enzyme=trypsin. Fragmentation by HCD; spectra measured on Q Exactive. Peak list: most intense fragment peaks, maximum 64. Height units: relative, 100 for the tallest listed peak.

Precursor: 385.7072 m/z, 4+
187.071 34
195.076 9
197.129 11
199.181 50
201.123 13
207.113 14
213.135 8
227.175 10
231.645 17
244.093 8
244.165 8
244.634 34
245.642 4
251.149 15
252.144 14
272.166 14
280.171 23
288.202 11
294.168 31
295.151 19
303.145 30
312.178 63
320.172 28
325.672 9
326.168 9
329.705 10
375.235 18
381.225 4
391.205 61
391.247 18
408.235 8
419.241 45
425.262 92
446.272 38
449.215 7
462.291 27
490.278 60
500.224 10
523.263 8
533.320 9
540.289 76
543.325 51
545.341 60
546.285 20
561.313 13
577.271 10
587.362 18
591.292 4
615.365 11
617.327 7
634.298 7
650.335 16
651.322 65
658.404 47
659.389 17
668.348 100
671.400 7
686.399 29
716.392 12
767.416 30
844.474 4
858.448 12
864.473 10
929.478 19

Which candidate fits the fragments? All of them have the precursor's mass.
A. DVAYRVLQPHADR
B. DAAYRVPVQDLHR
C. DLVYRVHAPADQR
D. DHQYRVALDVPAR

B (DAAYRVPVQDLHR).

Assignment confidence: 0.99
Matched peaks: b2 = 187.071, y3^2+ = 213.135, y2-H2O = 294.168, y2-NH3 = 295.151, y2 = 312.178, y5-H2O^2+ = 325.672, y5-NH3^2+ = 326.168, y3-NH3 = 408.235, internal YRV = 419.241, y3 = 425.262, internal AYRV = 490.278, y4-NH3 = 523.263, y4 = 540.289, b5 = 577.271, y5-H2O = 650.335, y5-NH3 = 651.322, y5 = 668.348, y6 = 767.416, y7 = 864.473